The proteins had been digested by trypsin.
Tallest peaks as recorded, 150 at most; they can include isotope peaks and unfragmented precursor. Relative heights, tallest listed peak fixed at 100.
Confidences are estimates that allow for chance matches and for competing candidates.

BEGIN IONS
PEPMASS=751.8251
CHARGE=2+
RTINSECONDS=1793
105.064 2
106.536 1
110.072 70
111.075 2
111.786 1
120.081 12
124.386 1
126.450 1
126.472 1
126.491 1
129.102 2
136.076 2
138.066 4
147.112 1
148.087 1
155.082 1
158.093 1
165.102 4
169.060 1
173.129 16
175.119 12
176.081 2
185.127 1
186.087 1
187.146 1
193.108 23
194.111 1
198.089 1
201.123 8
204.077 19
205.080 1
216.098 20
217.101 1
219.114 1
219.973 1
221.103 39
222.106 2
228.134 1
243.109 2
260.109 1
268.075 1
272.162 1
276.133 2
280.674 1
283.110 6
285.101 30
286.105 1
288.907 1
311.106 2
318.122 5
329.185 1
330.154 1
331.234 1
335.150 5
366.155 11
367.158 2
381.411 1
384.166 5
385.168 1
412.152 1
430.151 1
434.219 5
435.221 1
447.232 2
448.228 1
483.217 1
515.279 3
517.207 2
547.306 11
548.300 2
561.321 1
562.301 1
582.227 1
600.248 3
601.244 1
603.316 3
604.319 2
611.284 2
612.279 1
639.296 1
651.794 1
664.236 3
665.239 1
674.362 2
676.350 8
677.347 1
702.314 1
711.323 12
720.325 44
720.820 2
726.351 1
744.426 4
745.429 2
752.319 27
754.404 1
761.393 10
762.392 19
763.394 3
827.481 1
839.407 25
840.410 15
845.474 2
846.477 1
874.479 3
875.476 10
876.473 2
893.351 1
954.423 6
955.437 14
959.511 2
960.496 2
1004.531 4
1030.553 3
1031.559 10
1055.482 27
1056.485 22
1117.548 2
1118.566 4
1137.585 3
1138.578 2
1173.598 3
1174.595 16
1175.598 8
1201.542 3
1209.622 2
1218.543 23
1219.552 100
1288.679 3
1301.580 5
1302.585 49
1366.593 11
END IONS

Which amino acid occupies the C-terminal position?
R = arginine.

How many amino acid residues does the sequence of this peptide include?
The peptide has 11 residues.

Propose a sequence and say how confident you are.
HM[Oxidation]YTDYEIVC[Carbamidomethyl]R
Match confidence: 0.99

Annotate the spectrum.
Imm-H = 110.072, b(2)-CH4SO = 221.103, b(2) = 285.101, y(8) = 1055.482, y(6) = 839.407, y(9) = 1218.543, y(8) 13C = 1056.485, y(6) 13C = 840.410, y(1) = 175.119, y(4) = 547.306, y(5) = 676.350, b(3)-CH4SO = 384.166, y(2)-NH3 = 318.122, y(10)-CH4SO = 1301.580, y(3) = 434.219, y(2) = 335.150, b(5) = 664.236, Imm-Y = 136.076, b(2)-CH4SO 13C = 222.106, Imm-H 13C = 111.075, y(5) 13C = 677.347, b(3)-H2O = 430.151, int. M[Oxidation]YT = 412.152, b(5) 13C = 665.239, y(1)-NH3 = 158.093, y(3) 13C = 435.221, b(2) 13C = 286.105, b(3)-CH4SO 13C = 385.168

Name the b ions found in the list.
b2 and b5.

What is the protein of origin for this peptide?
Sorting nexin-3 (SMACR_12098, A0A8S8ZN66), residues 38 to 48.